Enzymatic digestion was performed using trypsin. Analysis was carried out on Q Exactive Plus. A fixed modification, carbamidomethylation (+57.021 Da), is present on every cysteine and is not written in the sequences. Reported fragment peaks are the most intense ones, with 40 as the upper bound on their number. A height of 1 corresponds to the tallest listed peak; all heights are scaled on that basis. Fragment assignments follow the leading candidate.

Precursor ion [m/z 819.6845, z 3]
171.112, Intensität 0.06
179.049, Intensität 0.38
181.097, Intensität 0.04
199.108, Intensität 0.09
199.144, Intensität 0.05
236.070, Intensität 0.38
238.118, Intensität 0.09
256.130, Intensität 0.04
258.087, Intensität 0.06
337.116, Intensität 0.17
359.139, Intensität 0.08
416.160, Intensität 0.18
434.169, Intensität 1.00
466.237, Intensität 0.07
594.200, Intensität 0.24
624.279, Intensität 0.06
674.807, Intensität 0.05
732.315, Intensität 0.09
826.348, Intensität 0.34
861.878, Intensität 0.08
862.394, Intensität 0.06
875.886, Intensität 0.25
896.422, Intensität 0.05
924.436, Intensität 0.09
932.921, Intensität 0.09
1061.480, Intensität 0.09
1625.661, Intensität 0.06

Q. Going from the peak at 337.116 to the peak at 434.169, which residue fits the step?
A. Between the peaks lies a gap of 97.053, matching proline (P), for which the residue mass is 97.053.

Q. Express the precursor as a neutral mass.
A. 2456.032 Da, i.e. (m/z − 1.00728) × 3.

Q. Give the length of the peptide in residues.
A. Length: 23 residues.

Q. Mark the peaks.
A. {"y1": 179.049, "y2": 236.070, "y3": 337.116, "y4": 434.169, "y5": 594.200, "b4": 466.237, "b9": 924.436, "b10": 1061.480, "b12^2": 624.279, "b13^2": 674.807, "b14^2": 732.315, "b16^2": 826.348, "b17^2": 875.886, "y4-H2O": 416.160, "int(PT-CO)": 171.112, "int(PT-H2O)": 181.097, "int(PT)": 199.108, "int(PTG-H2O)": 238.118, "int(PTG)": 256.130, "int(CPT)": 359.139}

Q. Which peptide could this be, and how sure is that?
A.
* RPPDAGGCLHADTDMGVLCPTGC (0.99)